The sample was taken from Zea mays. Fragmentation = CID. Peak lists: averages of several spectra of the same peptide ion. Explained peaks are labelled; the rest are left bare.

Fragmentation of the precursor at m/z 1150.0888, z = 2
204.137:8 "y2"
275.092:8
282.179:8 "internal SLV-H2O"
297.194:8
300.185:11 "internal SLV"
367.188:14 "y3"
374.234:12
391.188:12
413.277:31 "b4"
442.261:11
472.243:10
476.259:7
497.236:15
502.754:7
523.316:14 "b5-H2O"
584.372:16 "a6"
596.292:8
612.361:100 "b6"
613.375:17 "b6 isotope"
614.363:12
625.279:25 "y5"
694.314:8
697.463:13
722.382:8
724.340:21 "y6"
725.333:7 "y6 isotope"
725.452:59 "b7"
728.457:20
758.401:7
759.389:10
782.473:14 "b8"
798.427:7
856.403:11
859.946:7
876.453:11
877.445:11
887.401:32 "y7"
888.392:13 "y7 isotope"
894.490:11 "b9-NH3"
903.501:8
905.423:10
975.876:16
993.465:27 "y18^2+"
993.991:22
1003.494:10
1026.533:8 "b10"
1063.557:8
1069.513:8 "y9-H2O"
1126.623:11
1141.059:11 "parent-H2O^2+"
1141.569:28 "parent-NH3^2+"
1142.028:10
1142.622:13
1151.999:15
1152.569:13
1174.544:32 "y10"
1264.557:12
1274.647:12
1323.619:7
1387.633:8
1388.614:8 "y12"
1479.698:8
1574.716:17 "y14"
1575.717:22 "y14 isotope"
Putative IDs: {"LSLVQALGEDVSSIYVEEYGK": "99%"}
Calculated mass: 2298.1631 Da
Intensity explained: 58%
Cleavages seen: 13 of 20
Residues the ladder does not order: L1-L3, Q5-A6, S12-I14, G20-K21